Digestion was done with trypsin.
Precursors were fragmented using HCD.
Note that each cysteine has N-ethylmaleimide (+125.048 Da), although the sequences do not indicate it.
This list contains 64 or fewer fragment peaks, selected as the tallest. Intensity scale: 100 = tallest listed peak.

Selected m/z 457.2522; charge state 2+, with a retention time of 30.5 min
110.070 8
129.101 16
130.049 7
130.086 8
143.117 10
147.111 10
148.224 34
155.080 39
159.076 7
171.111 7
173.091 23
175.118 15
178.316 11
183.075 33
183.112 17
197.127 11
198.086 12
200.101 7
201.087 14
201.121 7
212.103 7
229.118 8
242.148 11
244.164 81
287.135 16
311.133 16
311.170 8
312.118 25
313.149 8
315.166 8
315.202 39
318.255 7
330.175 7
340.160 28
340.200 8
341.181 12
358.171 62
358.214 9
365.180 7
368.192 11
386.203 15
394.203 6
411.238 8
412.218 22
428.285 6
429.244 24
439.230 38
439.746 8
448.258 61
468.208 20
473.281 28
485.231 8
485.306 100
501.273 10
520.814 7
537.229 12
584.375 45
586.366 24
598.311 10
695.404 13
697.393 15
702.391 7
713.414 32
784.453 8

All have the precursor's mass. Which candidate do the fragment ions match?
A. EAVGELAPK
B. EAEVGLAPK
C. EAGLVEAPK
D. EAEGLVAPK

The answer is B. Count the b and y ions that match: 7 for A, 9 for B, 6 for C and 7 for D.

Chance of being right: 99%
Fragment ions: y1-18 (129.101); y1-17 (130.086); y1 (147.111); a2 (173.091); b2-18 (183.075); b2 (201.087); internal-GLA (242.148); y2 (244.164); b3-18 (312.118); y3 (315.202); y4 (428.285); b5-18 (468.208); y5 (485.306); y6 (584.375); y7-18 (695.404); y7 (713.414); y8 (784.453)